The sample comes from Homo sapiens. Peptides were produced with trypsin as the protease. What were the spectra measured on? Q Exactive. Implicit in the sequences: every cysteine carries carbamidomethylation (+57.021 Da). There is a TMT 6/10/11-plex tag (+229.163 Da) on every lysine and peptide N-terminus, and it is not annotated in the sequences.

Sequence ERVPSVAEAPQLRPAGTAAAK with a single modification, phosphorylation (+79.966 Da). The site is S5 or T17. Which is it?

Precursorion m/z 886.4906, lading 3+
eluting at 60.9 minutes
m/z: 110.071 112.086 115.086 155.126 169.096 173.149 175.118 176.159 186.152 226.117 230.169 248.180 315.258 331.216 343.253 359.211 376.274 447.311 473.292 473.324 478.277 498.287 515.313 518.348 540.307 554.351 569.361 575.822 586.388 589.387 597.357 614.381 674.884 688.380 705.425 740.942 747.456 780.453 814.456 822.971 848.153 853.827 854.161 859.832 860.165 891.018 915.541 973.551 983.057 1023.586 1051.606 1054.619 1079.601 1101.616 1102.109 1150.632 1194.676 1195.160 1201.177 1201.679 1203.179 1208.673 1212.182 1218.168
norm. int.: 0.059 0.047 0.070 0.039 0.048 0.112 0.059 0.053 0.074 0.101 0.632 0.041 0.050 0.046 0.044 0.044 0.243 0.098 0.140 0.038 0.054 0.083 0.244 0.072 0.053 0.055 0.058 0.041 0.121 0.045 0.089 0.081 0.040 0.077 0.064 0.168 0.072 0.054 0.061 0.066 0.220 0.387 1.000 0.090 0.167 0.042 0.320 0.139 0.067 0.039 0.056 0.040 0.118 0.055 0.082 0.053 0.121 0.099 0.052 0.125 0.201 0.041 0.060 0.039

The peptide is ERVPS[Phospho]VAEAPQLRPAGTAAAK; the site is S5. There is a fit between y13(2+) at 740.942, y6 at 747.456 and y8 at 915.541 and S5, and none between y13(2+) at 740.942, y6 at 747.456 and y8 at 915.541 and T17.

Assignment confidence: 99%
Fragment matches:
112.086: imm R-NH3
226.117: internal PAG
230.169: whole tag
331.216: a1
359.211: b1
376.274: y1
447.311: y2
498.287: b2-NH3
515.313: b2
518.348: y3
540.307: b8-H3PO4(2+)
575.822: b9-H3PO4(2+)
586.388: a3
589.387: y4
597.357: b3-NH3
614.381: b3
688.380: b11-H3PO4(2+)
705.425: y12(2+)
740.942: y13(2+)
747.456: y6
780.453: b5-H3PO4
822.971: b13-H3PO4(2+)
853.827: prec-H3PO4(3+)
854.161: prec-H3PO4(3+) M+1
915.541: y8
973.551: y18-H3PO4(2+)
1054.619: y9-NH3
1079.601: b8-H3PO4
1150.632: b9-H3PO4